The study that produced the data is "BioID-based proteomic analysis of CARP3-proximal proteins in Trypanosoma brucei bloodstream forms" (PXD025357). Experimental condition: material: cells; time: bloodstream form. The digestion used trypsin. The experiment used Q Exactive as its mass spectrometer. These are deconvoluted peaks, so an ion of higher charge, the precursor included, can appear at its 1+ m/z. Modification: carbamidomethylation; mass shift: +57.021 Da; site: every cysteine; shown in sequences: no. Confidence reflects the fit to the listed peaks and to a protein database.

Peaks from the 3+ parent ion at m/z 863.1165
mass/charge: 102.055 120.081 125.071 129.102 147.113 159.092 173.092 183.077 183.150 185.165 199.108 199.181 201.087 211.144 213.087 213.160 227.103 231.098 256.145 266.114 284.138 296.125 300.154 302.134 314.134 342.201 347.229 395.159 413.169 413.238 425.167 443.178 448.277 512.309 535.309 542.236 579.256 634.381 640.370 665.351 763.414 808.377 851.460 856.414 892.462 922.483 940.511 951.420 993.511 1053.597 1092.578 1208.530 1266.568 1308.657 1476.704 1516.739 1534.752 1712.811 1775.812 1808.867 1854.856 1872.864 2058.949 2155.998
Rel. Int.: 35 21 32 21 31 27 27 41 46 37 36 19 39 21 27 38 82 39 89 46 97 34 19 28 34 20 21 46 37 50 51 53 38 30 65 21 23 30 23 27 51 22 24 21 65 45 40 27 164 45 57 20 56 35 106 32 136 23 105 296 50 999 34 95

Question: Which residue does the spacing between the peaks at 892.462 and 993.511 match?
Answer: They sit 101.049 apart, and that matches threonine (T) (residue mass 101.048).

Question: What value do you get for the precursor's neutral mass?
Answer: (m/z − 1.00728) × 3 = 2586.328 Da.

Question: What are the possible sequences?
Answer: LVEAVQQTALPESEVTEEVSTTVK (confident, 99%)

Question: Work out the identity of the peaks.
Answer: 147.11 -> y1; 347.23 -> y3; 448.28 -> y4; 535.31 -> y5; 634.38 -> y6; 763.41 -> y7; 892.46 -> y8; 993.51 -> y9; 1092.58 -> y10; 1308.66 -> y12; 1534.75 -> y14; 213.16 -> b2; 342.20 -> b3; 413.24 -> b4; 512.31 -> b5; 640.37 -> b6; 940.51 -> b9; 1053.60 -> b10; 129.10 -> y1-H2O; 1516.74 -> y14-H2O; 851.46 -> b8-H2O; 185.17 -> a2; 296.13 -> PES-H2O internal; 300.15 -> VEA internal; 314.13 -> PES internal; 443.18 -> PESE internal; 102.06 -> E immonium

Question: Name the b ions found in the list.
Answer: b2, b3, b4, b5, b6, b9 and b10.

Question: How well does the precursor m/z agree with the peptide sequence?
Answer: The calculated value is m/z 863.1165, and the resulting error is 0.0 ppm.

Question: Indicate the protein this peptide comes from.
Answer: Clathrin heavy chain (Tb10.70.0830, Q38B01), residues 985 to 1008.